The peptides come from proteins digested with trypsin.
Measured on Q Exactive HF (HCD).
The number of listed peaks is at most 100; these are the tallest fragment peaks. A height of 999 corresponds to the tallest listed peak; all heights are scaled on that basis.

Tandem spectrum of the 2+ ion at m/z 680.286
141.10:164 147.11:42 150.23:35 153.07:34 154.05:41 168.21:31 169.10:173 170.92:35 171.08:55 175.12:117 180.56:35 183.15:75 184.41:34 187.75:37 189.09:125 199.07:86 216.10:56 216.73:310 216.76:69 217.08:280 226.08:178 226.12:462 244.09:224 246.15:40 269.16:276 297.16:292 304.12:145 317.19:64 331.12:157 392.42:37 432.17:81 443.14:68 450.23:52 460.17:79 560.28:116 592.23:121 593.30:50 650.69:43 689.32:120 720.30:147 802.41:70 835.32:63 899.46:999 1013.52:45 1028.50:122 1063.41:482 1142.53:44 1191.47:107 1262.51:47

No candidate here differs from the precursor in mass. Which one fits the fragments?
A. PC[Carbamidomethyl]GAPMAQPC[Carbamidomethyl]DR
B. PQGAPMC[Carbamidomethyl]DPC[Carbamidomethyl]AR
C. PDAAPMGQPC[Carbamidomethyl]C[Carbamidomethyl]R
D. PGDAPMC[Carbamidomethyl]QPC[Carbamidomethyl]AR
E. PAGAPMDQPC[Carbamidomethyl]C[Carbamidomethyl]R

Select E (PAGAPMDQPC[Carbamidomethyl]C[Carbamidomethyl]R).

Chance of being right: 99%
Labelled peaks:
141.10,a2
169.10,b2
175.12,y1
226.12,b3
269.16,a4
297.16,b4
592.23,y4
720.30,y5
835.32,y6
1063.41,y8
1191.47,y10
1262.51,y11